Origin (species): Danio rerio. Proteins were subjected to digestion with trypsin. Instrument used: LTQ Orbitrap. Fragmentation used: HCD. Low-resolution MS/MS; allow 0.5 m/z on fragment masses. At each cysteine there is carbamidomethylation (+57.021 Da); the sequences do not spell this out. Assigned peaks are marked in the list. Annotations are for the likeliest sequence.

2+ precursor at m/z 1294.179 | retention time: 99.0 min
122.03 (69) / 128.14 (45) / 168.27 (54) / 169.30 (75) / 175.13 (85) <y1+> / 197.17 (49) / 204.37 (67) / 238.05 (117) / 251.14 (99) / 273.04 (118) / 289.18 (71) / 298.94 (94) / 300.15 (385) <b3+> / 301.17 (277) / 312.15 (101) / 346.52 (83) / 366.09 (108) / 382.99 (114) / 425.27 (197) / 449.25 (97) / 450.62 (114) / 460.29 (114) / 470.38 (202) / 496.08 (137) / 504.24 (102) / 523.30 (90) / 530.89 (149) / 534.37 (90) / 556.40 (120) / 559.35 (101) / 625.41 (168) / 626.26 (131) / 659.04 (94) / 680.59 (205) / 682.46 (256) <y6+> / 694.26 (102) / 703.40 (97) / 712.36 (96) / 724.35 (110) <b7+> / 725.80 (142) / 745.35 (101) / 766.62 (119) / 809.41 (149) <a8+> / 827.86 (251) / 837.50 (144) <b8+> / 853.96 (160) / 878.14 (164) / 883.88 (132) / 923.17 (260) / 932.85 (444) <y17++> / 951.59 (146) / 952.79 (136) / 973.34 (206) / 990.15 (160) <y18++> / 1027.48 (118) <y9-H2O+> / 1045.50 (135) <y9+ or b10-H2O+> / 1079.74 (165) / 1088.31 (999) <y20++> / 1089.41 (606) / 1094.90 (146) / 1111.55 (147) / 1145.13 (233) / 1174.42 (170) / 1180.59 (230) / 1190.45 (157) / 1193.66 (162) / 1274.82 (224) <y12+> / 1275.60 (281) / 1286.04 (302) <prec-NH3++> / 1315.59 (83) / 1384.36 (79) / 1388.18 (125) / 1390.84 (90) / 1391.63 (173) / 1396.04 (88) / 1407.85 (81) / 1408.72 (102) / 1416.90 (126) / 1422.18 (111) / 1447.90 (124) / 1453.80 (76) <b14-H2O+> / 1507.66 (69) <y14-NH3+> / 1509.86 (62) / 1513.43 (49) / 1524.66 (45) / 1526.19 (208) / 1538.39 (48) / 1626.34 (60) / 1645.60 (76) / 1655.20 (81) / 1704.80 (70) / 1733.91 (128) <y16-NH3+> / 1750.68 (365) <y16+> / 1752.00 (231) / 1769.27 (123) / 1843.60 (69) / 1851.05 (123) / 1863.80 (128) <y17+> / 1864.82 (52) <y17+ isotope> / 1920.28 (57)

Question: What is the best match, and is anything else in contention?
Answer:
#1 VEALPVDLPEHIASASFETHAVVR - 0.99

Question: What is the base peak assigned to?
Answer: m/z 1088.31 = y20++; the last 20 residues (PVDLPEHIASASFETHAVVR), charge 2+.

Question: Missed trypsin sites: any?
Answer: No, none.

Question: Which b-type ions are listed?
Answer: b3, b7 and b8.

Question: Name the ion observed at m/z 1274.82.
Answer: Peak m/z 1274.82 -> y12+: the last 12 residues (ASASFETHAVVR), charge 1+.